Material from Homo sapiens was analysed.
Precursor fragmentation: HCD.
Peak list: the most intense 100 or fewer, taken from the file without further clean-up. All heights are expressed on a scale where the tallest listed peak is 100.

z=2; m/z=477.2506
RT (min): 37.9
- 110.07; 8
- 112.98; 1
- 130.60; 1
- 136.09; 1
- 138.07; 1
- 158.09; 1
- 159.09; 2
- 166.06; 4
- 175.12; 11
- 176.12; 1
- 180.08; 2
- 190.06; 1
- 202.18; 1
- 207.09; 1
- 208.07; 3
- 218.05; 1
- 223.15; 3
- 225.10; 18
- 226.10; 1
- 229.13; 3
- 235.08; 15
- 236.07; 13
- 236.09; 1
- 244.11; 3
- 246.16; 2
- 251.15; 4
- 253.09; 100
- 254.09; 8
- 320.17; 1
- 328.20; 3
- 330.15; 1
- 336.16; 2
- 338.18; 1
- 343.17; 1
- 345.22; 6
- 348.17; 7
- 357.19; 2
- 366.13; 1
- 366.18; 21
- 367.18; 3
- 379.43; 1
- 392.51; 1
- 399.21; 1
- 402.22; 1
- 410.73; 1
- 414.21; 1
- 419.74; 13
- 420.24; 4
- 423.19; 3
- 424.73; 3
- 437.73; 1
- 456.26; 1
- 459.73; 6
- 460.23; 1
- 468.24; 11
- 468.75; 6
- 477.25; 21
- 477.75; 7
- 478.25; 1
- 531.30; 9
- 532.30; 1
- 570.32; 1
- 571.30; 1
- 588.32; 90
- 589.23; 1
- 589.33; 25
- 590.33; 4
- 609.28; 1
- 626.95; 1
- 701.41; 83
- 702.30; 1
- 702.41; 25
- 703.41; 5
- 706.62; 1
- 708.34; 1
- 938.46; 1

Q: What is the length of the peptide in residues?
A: 8 residues in total.

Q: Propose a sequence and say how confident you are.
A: DHLGWVAR
Chance of being right: 99%
Could also be: none close

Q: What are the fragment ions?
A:
H immonium: 110.07
y1-NH3: 158.09
W immonium: 159.09
y1: 175.12
y1 isotope: 176.12
internal-HL-CO: 223.15
a2: 225.10
a2 isotope: 226.10
y2-NH3: 229.13
b2-H2O: 235.08
b2-H2O isotope: 236.09
internal-GW: 244.11
y2: 246.16
internal-HL: 251.15
b2: 253.09
b2 isotope: 254.09
y3-NH3: 328.20
a3: 338.18
internal-GWV: 343.17
y3: 345.22
b3-H2O: 348.17
internal-LGW: 357.19
b3: 366.18
b3 isotope: 367.18
internal-GWVA: 414.21
y7++: 419.74
y7++ isotope: 420.24
b4: 423.19
internal-LGWV: 456.26
p-H2O++: 468.24
p-H2O++ isotope: 468.75
p++: 477.25
p++ isotope: 477.75
p++ 2nd isotope: 478.25
y4: 531.30
y4 isotope: 532.30
y5-NH3: 571.30
y5: 588.32
y5 isotope: 589.33
y5 2nd isotope: 590.33
b5: 609.28
y6: 701.41
y6 isotope: 702.41
y6 2nd isotope: 703.41
b6: 708.34

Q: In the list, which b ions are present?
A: b2, b3, b4, b5 and b6.

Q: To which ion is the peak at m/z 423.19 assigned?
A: The ion at m/z 423.19 is b4, corresponding to the first 4 residues (DHLG), charge 1+.

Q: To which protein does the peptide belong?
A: Reticulon-2 (RTN2, O75298), residues 145 to 152.